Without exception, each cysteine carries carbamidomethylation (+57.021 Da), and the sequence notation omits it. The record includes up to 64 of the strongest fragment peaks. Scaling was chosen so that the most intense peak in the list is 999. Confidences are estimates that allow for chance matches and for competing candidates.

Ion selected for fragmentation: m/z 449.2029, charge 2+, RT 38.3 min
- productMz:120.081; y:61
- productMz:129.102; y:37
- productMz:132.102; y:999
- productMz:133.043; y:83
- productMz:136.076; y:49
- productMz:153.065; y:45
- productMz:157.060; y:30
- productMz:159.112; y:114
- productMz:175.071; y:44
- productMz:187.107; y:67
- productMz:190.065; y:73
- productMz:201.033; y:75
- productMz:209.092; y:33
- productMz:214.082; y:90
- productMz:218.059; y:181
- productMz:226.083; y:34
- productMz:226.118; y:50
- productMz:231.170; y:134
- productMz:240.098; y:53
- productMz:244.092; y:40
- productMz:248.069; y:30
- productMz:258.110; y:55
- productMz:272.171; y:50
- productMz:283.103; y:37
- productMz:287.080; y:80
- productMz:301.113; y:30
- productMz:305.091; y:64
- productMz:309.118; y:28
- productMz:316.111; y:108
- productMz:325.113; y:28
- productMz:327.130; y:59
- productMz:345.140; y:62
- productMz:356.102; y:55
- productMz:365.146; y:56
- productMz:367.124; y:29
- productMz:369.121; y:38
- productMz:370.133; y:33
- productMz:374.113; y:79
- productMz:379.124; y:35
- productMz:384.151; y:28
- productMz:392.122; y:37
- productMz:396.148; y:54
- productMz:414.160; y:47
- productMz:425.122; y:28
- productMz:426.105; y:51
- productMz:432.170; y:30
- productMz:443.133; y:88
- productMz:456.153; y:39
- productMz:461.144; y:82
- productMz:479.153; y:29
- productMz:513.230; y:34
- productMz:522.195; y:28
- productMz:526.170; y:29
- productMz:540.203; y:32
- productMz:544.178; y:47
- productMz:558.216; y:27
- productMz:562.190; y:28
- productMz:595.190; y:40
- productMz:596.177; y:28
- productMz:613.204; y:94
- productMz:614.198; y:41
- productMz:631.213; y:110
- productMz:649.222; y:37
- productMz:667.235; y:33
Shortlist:
- GCSSSTSVL (prob. 99%)
Modified residues: only the fixed ones | Chemical formula: C34H60N10O16S | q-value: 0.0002 | Measured neutral mass: 896.391 Da | Termini: one end was not made by the enzyme | Stretches of unproven order: G1-C2, T6-S7
Assigned peaks:
132.102,y1
133.043,immonium C(cam)
157.060,SS-H2O internal
159.112,SV-CO internal
175.071,SS internal
187.107,SV internal
190.065,a2
218.059,b2
231.170,y2
248.069,CS internal
287.080,b3-H2O
305.091,b3
374.113,b4-H2O
392.122,b4
461.144,b5-H2O
479.153,b5
562.190,b6-H2O
649.222,b7-H2O
667.235,b7

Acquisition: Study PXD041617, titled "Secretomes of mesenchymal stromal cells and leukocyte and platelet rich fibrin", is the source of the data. The sample analysed here came from Homo sapiens. Protease used: trypsin. Setup: LTQ Orbitrap Elite, HCD.